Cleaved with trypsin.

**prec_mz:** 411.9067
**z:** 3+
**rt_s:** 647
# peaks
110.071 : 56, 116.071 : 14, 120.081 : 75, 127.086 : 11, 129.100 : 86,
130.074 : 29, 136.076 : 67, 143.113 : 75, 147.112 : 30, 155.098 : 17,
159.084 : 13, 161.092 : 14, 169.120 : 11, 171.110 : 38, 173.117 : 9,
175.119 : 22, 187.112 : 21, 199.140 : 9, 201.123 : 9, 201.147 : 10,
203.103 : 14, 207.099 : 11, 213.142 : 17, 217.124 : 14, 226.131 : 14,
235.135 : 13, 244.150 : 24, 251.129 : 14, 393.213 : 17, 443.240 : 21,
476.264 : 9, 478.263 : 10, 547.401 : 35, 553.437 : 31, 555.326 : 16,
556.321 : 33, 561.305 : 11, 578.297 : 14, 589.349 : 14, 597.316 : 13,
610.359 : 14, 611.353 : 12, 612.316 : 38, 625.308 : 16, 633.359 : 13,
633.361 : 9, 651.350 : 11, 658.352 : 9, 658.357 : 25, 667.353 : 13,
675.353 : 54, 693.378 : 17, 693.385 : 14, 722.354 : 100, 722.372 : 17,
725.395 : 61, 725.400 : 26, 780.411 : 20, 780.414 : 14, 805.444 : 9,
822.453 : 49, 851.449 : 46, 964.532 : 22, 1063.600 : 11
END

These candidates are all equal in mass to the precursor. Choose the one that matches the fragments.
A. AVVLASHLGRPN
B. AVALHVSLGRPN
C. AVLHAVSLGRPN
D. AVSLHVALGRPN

AVVLASHLGRPN, listed as A.

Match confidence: 99%
Matched peaks:
| m/z | ion |
|---|---|
| 110.07 | imm H |
| 171.11 | b2 |
| 443.24 | y4 |
| 556.32 | y5 |
| 693.38 | y6 |
| 780.41 | y7 |
| 851.45 | y8 |
| 964.53 | y9 |
| 1063.60 | y10 |